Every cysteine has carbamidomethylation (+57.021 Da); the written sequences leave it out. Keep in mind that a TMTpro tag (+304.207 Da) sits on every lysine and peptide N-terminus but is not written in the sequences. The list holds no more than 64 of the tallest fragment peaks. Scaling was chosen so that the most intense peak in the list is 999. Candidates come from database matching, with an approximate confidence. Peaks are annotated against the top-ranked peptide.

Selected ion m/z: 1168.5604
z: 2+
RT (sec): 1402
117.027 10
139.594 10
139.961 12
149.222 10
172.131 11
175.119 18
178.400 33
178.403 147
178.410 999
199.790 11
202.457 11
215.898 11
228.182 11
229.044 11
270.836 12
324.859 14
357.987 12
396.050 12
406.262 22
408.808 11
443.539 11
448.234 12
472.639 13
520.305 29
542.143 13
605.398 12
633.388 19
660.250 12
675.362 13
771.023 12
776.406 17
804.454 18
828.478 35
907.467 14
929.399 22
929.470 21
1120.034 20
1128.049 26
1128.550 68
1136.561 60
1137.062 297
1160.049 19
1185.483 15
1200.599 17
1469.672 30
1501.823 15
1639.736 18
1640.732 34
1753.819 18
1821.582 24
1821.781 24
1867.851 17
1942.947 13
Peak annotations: 1136.561 [precursor-CH4SO++], 1640.732 [y14-CH4SO M+1], 520.305 [b2], 406.262 [b1], 633.388 [b3], 1160.049 [precursor-NH3++], 804.454 [b5], 175.119 [y1], 1639.736 [y14-CH4SO], 776.406 [y6], 675.362 [y5], 605.398 [a3], 448.234 [y3]
Best hit: TNLGNTCYM(ox)NATVQCIR
Match confidence: 90%
Mods: oxidation on M9
Elemental formula: C89[13C]7H159N27[15N]2O32S3
Share of listed intensity explained: 12%
Bond coverage: 8 of 16
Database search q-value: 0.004
Organism: Homo sapiens
Precursor neutral mass: 2335.106 Da
Peptide ends: one end was not made by the enzyme
Order not shown by the fragments: G4-N5, T6-A11, V13-Q14, C15-I16

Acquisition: The analysed material came from Homo sapiens. Recorded for this sample: strain: HCT116; material: cell lysate; extract: soluble fraction after 48-58 °C heat gradient; multiplexed treatments: water control, O-acetyl-ADP-ribose, ADP-ribose, nicotinamide, NAD, AMP (1 mM each). Protease: trypsin. Which instrument and fragmentation? Orbitrap Fusion Lumos and HCD.